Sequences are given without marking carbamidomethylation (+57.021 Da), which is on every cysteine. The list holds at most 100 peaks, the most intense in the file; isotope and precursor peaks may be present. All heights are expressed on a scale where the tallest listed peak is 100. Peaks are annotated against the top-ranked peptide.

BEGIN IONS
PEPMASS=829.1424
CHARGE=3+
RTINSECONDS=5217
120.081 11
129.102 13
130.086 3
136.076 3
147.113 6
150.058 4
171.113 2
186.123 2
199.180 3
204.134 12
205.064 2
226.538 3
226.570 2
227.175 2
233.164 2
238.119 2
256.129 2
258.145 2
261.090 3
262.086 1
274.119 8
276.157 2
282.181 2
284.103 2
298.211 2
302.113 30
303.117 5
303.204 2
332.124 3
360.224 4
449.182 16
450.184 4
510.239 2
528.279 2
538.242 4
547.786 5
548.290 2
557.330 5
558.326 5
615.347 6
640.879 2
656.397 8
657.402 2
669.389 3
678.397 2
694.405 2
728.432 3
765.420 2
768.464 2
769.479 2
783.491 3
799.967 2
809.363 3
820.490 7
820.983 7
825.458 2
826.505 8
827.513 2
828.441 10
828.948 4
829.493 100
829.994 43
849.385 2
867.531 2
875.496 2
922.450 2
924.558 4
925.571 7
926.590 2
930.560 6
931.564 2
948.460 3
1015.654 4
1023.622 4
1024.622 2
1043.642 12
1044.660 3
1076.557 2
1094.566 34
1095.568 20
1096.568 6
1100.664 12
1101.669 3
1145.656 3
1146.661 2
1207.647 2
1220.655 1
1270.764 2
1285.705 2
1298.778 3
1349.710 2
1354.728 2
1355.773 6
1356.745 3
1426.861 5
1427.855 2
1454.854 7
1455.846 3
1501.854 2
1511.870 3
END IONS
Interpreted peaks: {"147.113": "y1", "276.157": "y2", "656.397": "y6", "769.479": "y7", "826.505": "y8", "925.571": "y9", "1145.656": "y11", "1349.710": "y13", "227.175": "b2", "669.389": "b6", "768.464": "b7", "867.531": "b8", "924.558": "b9", "1023.622": "b10", "129.102": "y1-H2O", "130.086": "y1-NH3", "258.145": "y2-H2O", "199.180": "a2", "136.076": "immonium Y", "657.402": "y6 iso1", "827.513": "y8 iso1", "1024.622": "b10 iso1", "1146.661": "y11 iso1"}
Peptide: ILNKEAVVGVIGM(ox)GYVGLPLAVEK
Posterior probability: 0.99
Calculated mass: 2484.4026 Da
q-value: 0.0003
Protein: Nucleotide sugar dehydrogenase (Ferpe_0090, H9U9Q9)
Species: Fervidobacterium pennivorans
Residues the ladder does not order: N3-A6, G12-M13, G14-Y15, P19-V22

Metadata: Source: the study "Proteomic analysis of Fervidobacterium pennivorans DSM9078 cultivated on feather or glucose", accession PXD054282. The sample analysed here came from Fervidobacterium pennivorans DSM 9078. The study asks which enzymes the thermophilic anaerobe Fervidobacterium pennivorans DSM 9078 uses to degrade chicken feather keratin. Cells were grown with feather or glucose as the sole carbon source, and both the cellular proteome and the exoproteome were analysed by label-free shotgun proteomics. Sample conditions: strain: DSM 9078; genome: CP003260. The sample was digested using trypsin. Instrument for these spectra: Orbitrap Exploris 480.